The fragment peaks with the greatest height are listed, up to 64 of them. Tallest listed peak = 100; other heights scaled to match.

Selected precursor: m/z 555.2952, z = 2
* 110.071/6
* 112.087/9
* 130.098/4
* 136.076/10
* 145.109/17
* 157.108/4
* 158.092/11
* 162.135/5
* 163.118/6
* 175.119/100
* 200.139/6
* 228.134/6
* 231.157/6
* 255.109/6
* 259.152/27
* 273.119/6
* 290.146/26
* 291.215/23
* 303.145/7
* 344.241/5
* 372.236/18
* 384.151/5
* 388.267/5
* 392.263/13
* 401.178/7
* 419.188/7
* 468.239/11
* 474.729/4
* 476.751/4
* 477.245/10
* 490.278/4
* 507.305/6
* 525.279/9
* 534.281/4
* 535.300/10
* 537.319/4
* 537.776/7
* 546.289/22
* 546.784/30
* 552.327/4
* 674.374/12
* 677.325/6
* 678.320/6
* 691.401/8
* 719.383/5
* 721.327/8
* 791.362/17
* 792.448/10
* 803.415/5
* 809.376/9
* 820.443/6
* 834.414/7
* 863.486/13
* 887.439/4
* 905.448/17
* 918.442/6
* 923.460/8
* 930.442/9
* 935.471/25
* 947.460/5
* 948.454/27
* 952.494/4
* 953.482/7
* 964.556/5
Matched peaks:
112.087 Imm-R-NH3
136.076 Imm-Y
145.109 intact tag
157.108 y1-H2O
158.092 y1-NH3
175.119 y1
231.157 a1
259.152 b1
273.119 y2-NH3
290.146 y2
344.241 a2
372.236 b2
401.178 y3-H2O
419.188 y3
468.239 b6++
507.305 a3
535.300 b3
546.289 precursor-H2O++
546.784 precursor-NH3++
674.374 b4-NH3
691.401 b4
721.327 y5-NH3
792.448 a5
803.415 b5-NH3
820.443 b5
834.414 y6-NH3
918.442 b6-NH3
935.471 b6
Shortlist:
1. (+144.10)-NLYREDR, probability 0.99
Modifications: an iTRAQ 4-plex tag on the N-terminus | Calculated monoisotopic mass: 1108.5747 Da | Stretches of unproven order: none

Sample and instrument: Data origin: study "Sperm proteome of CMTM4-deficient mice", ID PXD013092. Organism of origin: Mus musculus. Experimental condition: material: sperm; itraq mix: Cmtm4 knockout and wild type. Digestion protease: trypsin. MS used: Q Exactive.